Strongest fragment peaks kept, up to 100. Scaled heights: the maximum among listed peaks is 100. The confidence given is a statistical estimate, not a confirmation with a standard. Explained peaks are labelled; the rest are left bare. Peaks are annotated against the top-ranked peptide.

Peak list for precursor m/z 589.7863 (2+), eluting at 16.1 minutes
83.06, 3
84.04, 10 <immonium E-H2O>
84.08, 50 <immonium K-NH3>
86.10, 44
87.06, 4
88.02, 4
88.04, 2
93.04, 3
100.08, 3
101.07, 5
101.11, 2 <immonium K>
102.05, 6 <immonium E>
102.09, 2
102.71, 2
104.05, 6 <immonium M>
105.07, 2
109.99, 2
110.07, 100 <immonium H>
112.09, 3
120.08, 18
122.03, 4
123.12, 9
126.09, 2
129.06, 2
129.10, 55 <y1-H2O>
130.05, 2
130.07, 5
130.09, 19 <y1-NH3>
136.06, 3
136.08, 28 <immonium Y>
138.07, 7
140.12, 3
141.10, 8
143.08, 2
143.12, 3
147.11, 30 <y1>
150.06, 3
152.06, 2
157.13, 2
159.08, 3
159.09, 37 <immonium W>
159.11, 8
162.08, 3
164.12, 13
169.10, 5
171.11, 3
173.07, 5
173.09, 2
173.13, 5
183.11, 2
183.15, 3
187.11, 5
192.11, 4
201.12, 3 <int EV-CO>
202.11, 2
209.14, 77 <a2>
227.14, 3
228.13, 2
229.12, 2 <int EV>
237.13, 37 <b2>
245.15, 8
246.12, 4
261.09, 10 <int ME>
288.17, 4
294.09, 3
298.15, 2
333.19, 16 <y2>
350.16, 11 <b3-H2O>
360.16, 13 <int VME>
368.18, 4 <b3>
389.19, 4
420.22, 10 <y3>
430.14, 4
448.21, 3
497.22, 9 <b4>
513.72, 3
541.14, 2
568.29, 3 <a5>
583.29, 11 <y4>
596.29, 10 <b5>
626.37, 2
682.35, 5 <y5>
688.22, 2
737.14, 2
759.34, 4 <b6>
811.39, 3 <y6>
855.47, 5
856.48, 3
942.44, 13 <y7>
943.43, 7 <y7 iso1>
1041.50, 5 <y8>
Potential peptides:
* HVMEVYSWK (confident, 99%)
Modifications: none; Elemental formula: C55H79N13O14S; Calculated monoisotopic mass: 1177.5590 Da; Error: -0.8 ppm; Share of listed intensity explained: 68%; Backbone bonds with an ion: 8 of 8; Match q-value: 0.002; Stretches of unproven order: none

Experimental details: The sample under study is from Homo sapiens. Tissue pulverised and lysed; HLA class I complexes immunopurified with W6/32 antibody on Protein G; peptides eluted in 10% acetic acid; offline RP-HPLC into 11 pooled fractions; nano LC-MS/MS on Q Exactive, label-free. Recorded for this sample: material: kidney tumour tissue; clinical group: renal cell carcinoma; extract: HLA class I immunopeptides (W6/32 immunoprecipitation); fraction: 3. There was no protease digestion in this experiment. Acquisition was done on Q Exactive HF.